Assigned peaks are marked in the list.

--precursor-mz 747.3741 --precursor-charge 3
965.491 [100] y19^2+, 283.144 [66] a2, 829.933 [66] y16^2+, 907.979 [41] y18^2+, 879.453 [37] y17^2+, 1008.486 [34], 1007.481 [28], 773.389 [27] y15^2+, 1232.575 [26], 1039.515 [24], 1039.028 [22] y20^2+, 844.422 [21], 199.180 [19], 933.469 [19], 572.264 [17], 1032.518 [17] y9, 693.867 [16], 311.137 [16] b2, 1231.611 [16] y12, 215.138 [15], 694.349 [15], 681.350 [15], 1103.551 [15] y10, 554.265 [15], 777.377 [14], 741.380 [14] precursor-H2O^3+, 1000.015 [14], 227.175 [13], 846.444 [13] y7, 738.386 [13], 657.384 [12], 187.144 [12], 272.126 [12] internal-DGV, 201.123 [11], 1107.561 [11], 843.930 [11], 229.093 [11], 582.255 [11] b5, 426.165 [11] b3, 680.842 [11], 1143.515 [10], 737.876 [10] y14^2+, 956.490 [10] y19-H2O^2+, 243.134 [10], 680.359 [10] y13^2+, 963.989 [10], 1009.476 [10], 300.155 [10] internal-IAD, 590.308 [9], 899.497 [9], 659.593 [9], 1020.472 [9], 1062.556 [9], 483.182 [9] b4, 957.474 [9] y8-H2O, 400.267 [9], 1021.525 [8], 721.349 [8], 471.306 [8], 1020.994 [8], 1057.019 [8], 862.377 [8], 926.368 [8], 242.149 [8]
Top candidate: YFDGVIADKGAAGEVDEDLKK (confidence 99%)
Modified residues: none
Chemical formula: C99H154N24O35
Matched intensity: 49%
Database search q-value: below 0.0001
From protein: Methionine--tRNA ligase (metG, A0ABV1D1V8)
Residues: 373-393
Measured neutral mass: 2239.100 Da
Order taken from the database: G10-A11, G13-E14, V15-K21

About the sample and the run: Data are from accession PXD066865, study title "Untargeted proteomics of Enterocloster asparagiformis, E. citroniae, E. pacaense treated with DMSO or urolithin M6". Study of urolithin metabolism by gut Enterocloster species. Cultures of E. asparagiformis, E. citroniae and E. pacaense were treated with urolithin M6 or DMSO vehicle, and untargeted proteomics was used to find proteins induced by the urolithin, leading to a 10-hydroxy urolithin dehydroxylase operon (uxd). Conditions of this sample: material: cell lysate; treatment: vehicle (DMSO); time: 4 h. The proteins were cleaved with trypsin. Run on Orbitrap Fusion.